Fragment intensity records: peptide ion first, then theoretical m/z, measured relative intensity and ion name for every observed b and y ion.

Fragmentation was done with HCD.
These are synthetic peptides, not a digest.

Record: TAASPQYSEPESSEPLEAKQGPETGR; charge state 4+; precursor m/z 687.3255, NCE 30
906.442;100% "y17^2" | 641.841;82% "y12^2"
604.630;79% "y17^3" | 793.394;46% "y15^2"
556.273;23% "b6" | 616.305;23% "y6"
173.092;18% "b2" | 744.363;18% "y7"
749.878;18% "y14^2" | 857.916;15% "y16^2"
935.411;15% "b9" | 428.230;13% "y12^3"
719.336;13% "b7" | 943.496;13% "y9"
1282.675;13% "y12" | 244.129;10% "b3"
331.161;10% "b4" | 472.251;10% "y9^2"
806.047;10% "y22^3" | 1014.479;10% "y19^2"
175.119;5% "y1" | 333.188;5% "y3"
536.773;5% "y10^2" | 559.283;5% "y5"
706.362;5% "y13^2" | 872.458;5% "y8"

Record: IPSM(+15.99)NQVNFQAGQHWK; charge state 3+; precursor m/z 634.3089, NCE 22
726.368;100% "y6" | 900.424;81% "b8"
845.891;71% "y14^2" | 894.418;61% "y15^2"
655.331;58% "y5" | 784.867;48% "b14^2"
687.313;45% "b6" | 501.251;42% "y8^2"
786.381;42% "b7" | 333.192;39% "y2"
854.427;35% "y7" | 877.907;32% "b15^2"
558.273;29% "y9^2" | 1001.495;29% "y8"
211.144;19% "b2" | 147.113;16% "y1"
363.688;10% "y6^2" | 1115.538;10% "y9"
328.169;6% "y5^2" | 470.251;6% "y3"
802.375;6% "y13^2"

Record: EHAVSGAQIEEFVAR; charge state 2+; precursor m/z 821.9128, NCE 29
338.146;100% "b3" | 267.109;94% "b2"
1206.611;94% "y11" | 1376.717;54% "y13"
1305.680;42% "y12" | 1119.579;37% "y10"
437.214;26% "b4" | 175.119;16% "y1"
991.521;14% "y8" | 863.462;13% "y7"
750.378;12% "y6" | 621.336;10% "y5"
1062.558;10% "y9" | 492.293;9% "y4"
757.392;8% "y14^2" | 246.156;7% "y2"
524.246;7% "b5" | 652.305;5% "b7"
345.224;4% "y3" | 581.268;4% "b6"
780.363;3% "b8" | 893.448;3% "b9"
1151.533;1% "b11"

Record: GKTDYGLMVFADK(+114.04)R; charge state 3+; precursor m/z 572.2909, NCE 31
750.389;100% "y5" | 603.321;59% "y4"
866.408;45% "b8" | 735.367;41% "b7"
417.257;33% "y2" | 849.458;28% "y6"
532.284;26% "y3" | 965.476;18% "b9"
375.698;16% "y5^2" | 622.283;8% "b6"
980.498;7% "y7" | 175.119;6% "y1"
186.124;6% "b2" | 302.164;3% "y4^2"
402.198;3% "b4" | 425.233;3% "y6^2"
433.707;3% "b8^2" | 565.262;3% "b5"
209.132;2% "y2^2" | 368.187;2% "b7^2"
1112.544;2% "b10" | 483.242;1% "b9^2"

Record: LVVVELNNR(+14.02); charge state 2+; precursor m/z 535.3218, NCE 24
213.160;100% "b2" | 857.484;90% "y7"
659.347;75% "y5" | 758.416;73% "y6"
312.228;49% "b3" | 429.246;38% "y7^2"
530.305;30% "y4" | 417.220;19% "y3"
411.297;11% "b4" | 540.339;8% "b5"
379.711;6% "y6^2" | 478.780;4% "y8^2"
303.178;3% "y2" | 653.423;3% "b6"
956.552;3% "y8" | 330.177;2% "y5^2"
189.135;1% "y1"

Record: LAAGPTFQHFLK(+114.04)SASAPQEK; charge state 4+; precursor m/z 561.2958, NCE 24
686.685;100% "y18^3" | 185.128;72% "b2"
643.999;63% "y16^3" | 659.336;58% "y6"
663.006;57% "y17^3" | 710.364;44% "y19^3"
817.405;41% "y8" | 501.267;31% "y4"
730.373;25% "y7" | 660.351;22% "y11^2"
572.304;15% "y5" | 256.166;11% "b3"
530.275;11% "y9^2" | 916.968;11% "y15^2"
792.910;10% "y13^2" | 866.444;9% "y14^2"
147.113;8% "y1" | 586.817;7% "y10^2"
728.881;7% "y12^2" | 965.495;7% "y16^2"
994.005;7% "y17^2" | 313.187;6% "b4"
475.926;4% "b12^3" | 528.943;4% "y13^3"

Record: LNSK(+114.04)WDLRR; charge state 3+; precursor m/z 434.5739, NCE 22
594.815;100% "y8^2" | 537.794;89% "y7^2"
222.656;29% "y3^2" | 228.134;10% "b2"
494.278;6% "y6^2" | 858.410;5% "b6"
373.209;4% "y5^2" | 175.119;2% "y1"
444.304;2% "y3"

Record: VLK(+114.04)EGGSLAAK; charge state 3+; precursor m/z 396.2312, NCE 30
603.346;100% "y7" | 732.389;88% "y8"
289.187;65% "y3" | 147.113;46% "y1"
218.150;46% "y2" | 487.767;32% "y9^2"
402.271;28% "y4" | 213.160;23% "b2"
546.325;21% "y6" | 489.303;18% "y5"
544.309;14% "y10^2" | 485.272;10% "b9^2"
455.298;9% "b3" | 201.639;4% "y4^2"
228.152;4% "b3^2" | 974.527;4% "y9"
785.415;3% "b7" | 245.155;2% "y5^2"
641.362;2% "b5" | 698.383;2% "b6"
292.674;1% "b4^2" | 584.340;1% "b4"

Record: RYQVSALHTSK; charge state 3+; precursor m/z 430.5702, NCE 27
448.230;100% "b3" | 743.405;53% "y7"
472.251;42% "y4" | 705.368;39% "b6"
547.299;37% "b4" | 656.373;37% "y6"
585.336;29% "y5" | 224.619;25% "b3^2"
335.193;23% "y3" | 818.452;22% "b7"
236.629;19% "y4^2" | 317.669;19% "b5^2"
320.172;18% "b2" | 372.206;17% "y7^2"
293.171;13% "y5^2" | 478.259;11% "b8^2"
634.331;11% "b5" | 147.113;9% "y1"
328.690;8% "y6^2" | 528.783;8% "b9^2"
572.299;8% "b10^2" | 234.145;5% "y2"
842.473;5% "y8" | 274.153;3% "b4^2"
353.188;2% "b6^2"

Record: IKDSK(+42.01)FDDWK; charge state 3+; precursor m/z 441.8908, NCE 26
605.791;100% "y9^2" | 710.314;85% "y5"
333.192;81% "y2" | 563.246;65% "y4"
614.351;31% "b5" | 448.219;21% "y3"
307.679;19% "b5^2" | 147.113;15% "y1"
242.186;13% "b2" | 355.661;11% "y5^2"
357.213;8% "b3" | 1082.479;8% "y8"
444.245;5% "b4" | 440.714;4% "y6^2"
496.240;3% "b8^2" | 761.419;2% "b6"
880.420;2% "y6" | 967.452;2% "y7"
991.473;2% "b8" | 282.127;1% "y4^2"
438.727;1% "b7^2" | 484.230;1% "y7^2"
876.446;1% "b7"

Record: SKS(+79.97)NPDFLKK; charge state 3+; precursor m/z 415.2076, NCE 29
535.360;100% "y4" | 374.224;63% "y6^2"
275.208;54% "y2" | 147.113;51% "y1"
650.387;47% "y5" | 388.292;46% "y3"
216.134;44% "b2" | 268.184;38% "y4^2"
747.440;28% "y6" | 497.176;21% "b4"
709.255;19% "b6" | 355.131;14% "b6^2"

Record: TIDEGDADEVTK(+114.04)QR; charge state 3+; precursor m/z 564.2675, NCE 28
646.363;100% "y4" | 738.832;61% "y12^2"
215.139;35% "b2" | 745.432;35% "y5"
545.315;31% "y3" | 303.178;26% "y2"
616.797;24% "y10^2" | 989.501;24% "y7"
874.474;20% "y6" | 1060.538;13% "y8"
175.119;11% "y1" | 330.166;9% "b3"
681.318;9% "y11^2" | 323.685;8% "y4^2"
1232.587;8% "y10" | 817.321;6% "b8"
946.364;6% "b9" | 373.219;5% "y5^2"
530.773;5% "y8^2" | 588.286;5% "y9^2"
1175.565;4% "y9" | 495.254;3% "y7^2"
631.257;3% "b6" | 795.374;3% "y13^2"
459.209;2% "b4" | 702.294;2% "b7"
273.161;1% "y3^2"